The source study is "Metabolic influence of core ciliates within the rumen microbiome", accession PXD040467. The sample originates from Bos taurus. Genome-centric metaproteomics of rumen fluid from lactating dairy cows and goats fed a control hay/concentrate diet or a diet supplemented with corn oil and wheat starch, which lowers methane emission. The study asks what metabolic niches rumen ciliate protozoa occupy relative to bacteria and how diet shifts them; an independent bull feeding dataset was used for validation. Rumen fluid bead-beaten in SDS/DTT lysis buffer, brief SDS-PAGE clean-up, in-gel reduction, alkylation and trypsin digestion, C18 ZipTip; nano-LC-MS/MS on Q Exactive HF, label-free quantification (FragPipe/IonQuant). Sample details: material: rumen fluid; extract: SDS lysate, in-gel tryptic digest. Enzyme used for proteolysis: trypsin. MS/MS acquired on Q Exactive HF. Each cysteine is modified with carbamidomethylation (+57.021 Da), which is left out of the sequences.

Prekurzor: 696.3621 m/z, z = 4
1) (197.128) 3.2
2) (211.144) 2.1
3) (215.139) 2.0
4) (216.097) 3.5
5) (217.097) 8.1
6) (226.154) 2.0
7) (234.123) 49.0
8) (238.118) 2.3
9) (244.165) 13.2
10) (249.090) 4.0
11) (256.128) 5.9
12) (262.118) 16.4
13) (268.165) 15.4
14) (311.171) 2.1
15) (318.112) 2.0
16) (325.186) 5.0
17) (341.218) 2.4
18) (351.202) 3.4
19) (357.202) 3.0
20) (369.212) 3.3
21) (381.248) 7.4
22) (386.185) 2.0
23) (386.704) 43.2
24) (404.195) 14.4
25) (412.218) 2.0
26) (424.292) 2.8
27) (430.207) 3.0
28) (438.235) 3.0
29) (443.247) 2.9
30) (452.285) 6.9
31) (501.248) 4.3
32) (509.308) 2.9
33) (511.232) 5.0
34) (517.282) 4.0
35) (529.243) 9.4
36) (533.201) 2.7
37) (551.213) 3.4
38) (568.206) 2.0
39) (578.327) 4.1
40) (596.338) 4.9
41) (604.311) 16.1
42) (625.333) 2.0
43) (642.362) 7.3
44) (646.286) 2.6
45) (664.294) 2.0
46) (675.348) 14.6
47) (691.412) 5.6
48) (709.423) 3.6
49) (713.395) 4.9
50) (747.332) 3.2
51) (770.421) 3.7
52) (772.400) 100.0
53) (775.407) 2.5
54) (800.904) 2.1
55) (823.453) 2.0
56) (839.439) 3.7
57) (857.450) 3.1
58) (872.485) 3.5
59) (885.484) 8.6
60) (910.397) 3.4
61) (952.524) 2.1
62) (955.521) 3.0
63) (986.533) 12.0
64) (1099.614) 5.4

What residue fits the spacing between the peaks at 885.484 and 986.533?
The residue matching the gap of 101.049 is threonine (T), residue mass 101.048.

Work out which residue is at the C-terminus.
K (lysine).

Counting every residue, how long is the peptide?
Residue count: 26.

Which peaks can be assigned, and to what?
244.165  y2 +PK
404.195  y3 +C
517.282  y4 +L
604.311  y5 +S
675.348  y6 +A
772.400  y7 +P
386.704  y7++
885.484  y8 +L
443.247  y8++
986.533  y9 +T
1099.614  y10 +L
262.118  b2 +NF
430.207  b4 +PA
642.362  b6 +VL
713.395  b7 +A
770.421  b8 +G
857.450  b9 +S
226.154  y2-H2O
386.185  y3-H2O
625.333  b6-NH3
839.439  b9-H2O
952.524  b10-H2O
234.123  a2
197.128  internal LT-H2O
211.144  internal LP
215.139  internal LT
216.097  internal SQ
238.118  internal PAS-H2O
249.090  internal TM[+15.9949]
256.128  internal PAS
268.165  internal PAV
341.218  internal VLAG
369.212  internal LPAS
381.248  internal PAVL
452.285  internal PAVLA
509.308  internal PAVLAG
529.243  internal PASLC

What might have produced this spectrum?
NFPAVLAGSLYTM[+15.9949]SSQLTLPASLCPK (near certain, 99%)

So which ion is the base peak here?
That's y7 at m/z 772.400, in other words the last 7 residues (PASLCPK), charge 1+.

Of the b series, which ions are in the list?
b2, b4, b6, b7, b8 and b9.

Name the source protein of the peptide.
Ig-like domain-containing protein (A5D7Q2), residues 196 to 221 (shared; other genes: 1).

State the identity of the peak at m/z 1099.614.
Ion: y10. m/z: 1099.614. Corresponds to the last 10 residues (LTLPASLCPK), charge 1+.